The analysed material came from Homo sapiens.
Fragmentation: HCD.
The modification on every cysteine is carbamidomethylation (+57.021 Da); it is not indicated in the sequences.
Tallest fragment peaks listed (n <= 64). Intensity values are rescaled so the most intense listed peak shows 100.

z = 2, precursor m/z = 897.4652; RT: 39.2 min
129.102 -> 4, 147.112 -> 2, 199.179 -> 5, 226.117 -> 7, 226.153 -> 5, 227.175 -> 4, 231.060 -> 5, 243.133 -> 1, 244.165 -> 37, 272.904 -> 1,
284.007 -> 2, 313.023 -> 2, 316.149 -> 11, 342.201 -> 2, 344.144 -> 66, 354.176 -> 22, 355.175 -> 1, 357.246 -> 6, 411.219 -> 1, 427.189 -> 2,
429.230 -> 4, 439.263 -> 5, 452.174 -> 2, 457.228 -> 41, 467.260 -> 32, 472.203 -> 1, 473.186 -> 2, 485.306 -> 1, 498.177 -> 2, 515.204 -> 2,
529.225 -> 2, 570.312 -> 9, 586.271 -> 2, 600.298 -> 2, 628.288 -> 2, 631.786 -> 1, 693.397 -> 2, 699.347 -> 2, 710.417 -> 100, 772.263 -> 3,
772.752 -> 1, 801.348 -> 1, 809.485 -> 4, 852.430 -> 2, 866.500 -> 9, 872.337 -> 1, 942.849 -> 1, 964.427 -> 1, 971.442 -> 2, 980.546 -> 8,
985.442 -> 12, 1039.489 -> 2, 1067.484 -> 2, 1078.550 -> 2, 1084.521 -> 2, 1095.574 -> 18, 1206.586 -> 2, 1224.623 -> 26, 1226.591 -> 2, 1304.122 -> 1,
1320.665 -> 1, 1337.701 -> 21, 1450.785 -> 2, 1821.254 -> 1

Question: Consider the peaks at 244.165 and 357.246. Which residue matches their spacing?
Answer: The spacing comes out at 113.081. That corresponds to leucine or isoleucine (L/I), residue mass 113.084.

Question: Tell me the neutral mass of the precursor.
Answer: Multiplying (m/z − 1.00728) by 2 gives a neutral mass of 1792.916 Da.

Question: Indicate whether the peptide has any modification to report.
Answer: Modifications to report: none.

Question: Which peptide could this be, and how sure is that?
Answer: {"DDIIIEDNGVPQQIPK": "99%"}

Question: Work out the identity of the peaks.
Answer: y1 (147.112); y2 (244.165); y3 (357.246); y4 (485.306); y6 (710.417); y7 (809.485); y8 (866.500); y9 (980.546); y10 (1095.574); y11 (1224.623); y12 (1337.701); y13 (1450.785); b2 (231.060); b3 (344.144); b4 (457.228); b5 (570.312); b6 (699.347); b9 (985.442); b10 (1084.521); y1-H2O (129.102); y2-H2O (226.153); y6-NH3 (693.397); y10-NH3 (1078.550); y12-NH3 (1320.665); b10-NH3 (1067.484); a3 (316.149); a4 (429.230); int II-CO (199.179); int PQ (226.117); int II (227.175); int IE (243.133); int DII (342.201); int PQQ (354.176); int PQQI (467.260); int IEDN (472.203)